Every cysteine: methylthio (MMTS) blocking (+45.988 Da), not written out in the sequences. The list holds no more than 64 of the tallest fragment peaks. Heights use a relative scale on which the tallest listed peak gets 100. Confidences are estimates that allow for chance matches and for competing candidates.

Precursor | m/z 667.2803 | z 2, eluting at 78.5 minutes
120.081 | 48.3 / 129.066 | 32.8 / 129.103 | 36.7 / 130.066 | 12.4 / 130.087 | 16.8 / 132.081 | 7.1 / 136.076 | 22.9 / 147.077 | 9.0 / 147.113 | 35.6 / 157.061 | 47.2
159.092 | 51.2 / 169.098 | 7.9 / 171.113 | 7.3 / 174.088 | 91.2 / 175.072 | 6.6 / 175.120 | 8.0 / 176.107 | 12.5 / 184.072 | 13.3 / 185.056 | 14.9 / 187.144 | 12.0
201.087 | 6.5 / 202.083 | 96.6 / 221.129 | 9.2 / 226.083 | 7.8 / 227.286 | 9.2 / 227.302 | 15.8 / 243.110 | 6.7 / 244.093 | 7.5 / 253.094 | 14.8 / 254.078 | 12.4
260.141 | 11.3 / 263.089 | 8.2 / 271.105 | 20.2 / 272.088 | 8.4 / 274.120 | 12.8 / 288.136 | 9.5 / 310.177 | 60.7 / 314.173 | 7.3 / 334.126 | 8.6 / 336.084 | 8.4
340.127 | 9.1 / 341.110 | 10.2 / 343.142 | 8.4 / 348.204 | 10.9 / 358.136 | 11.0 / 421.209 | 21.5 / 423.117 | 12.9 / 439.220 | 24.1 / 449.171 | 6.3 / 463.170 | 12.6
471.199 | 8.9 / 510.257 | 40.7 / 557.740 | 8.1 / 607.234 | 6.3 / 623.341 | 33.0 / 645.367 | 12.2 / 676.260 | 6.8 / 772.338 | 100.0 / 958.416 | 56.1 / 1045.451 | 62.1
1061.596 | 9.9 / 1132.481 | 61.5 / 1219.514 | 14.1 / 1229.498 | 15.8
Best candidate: NSSSWCLAEYK
Match confidence: 99%
Runners-up: n/a
Elemental formula: C57H84N14O19S2; Calculated mass: 1332.5479 Da; Matched intensity: 76%; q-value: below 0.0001; Neutral mass: 1332.546 Da
Ion assignments: 129.103 -> y1-H2O; 130.087 -> y1-NH3; 136.076 -> imm. Y; 147.077 -> int. SS-CO; 147.113 -> y1; 157.061 -> int. SS-H2O; 159.092 -> imm. W; 174.088 -> a2; 175.072 -> int. SS; 184.072 -> b2-H2O; 185.056 -> b2-NH3; 201.087 -> int. AE; 202.083 -> b2; 263.089 -> int. CL; 271.105 -> b3-H2O; 272.088 -> b3-NH3; 274.120 -> int. SW; 310.177 -> y2; 314.173 -> int. LAE; 334.126 -> int. CLA; 336.084 -> int. WC; 358.136 -> b4-H2O; 421.209 -> y3-H2O; 423.117 -> int. SWC; 439.220 -> y3; 449.171 -> int. WCL; 463.170 -> int. CLAE; 471.199 -> y7-NH3^2; 510.257 -> y4; 557.740 -> y9-H2O^2; 623.341 -> y5; 772.338 -> y6; 958.416 -> y7; 1045.451 -> y8; 1132.481 -> y9; 1219.514 -> y10

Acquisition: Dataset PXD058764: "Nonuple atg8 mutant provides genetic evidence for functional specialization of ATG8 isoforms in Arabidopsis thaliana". This one is from Arabidopsis thaliana. Sample conditions: strain: Col-0; material: seedlings, 7-day-old; extract: streptavidin pull-down of biotinylated proteins, on-bead trypsin digest. Proteolysis: trypsin. Setup: Orbitrap Exploris 480, HCD.